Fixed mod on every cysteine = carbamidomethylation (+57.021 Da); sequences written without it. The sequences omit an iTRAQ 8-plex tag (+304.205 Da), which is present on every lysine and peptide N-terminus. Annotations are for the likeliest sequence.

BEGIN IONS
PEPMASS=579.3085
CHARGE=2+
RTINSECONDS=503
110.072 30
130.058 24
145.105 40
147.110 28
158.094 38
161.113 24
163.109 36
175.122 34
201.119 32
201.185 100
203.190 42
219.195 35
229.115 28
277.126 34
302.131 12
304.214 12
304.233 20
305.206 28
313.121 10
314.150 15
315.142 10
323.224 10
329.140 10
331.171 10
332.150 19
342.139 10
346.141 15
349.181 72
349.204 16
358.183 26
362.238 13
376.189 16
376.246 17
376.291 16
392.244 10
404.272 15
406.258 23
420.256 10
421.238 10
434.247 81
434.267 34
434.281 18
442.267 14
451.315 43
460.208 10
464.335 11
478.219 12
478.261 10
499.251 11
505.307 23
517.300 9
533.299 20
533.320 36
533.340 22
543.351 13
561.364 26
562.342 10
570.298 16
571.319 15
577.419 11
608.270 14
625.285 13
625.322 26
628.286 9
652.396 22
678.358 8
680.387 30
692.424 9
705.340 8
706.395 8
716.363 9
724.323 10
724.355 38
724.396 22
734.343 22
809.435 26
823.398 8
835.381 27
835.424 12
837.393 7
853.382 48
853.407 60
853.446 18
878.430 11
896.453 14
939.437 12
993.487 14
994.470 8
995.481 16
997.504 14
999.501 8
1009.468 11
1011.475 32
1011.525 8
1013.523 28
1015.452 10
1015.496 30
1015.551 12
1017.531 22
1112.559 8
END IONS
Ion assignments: y1 = 175.122, y3 = 349.181, y4 = 478.219, y5 = 625.285, y6 = 724.355, b1 = 434.247, b2 = 533.320, b3 = 680.387, b4 = 809.435, b5 = 896.453, y1-NH3 = 158.094, y3-H2O = 331.171, y3-NH3 = 332.150, y4-H2O = 460.208, y5-NH3 = 608.270, a1 = 406.258, a3 = 652.396, precursor-H2O 2+ = 570.298
Leading candidate: EVFESSR (high, 99%)
Modified residues: only the fixed ones
Calculated mass: 1156.6031 Da
Intensity explained: 24%
Backbone bonds with an ion: 6 of 6
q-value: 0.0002
Measured neutral mass: 1156.602 Da
Stretches of unproven order: none

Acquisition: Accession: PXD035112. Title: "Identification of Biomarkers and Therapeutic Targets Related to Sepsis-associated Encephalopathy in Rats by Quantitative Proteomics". The sample was sourced from Rattus norvegicus. The study looks for brain proteins altered in sepsis-associated encephalopathy in a rat model. Rats got cecal ligation and puncture (CLP) or sham surgery, whole brains were taken 24 h later, and pooled brain lysates from both groups were compared by isobaric-labelled quantitative proteomics. Proteins were cut into peptides with trypsin. The data come from TripleTOF 5600.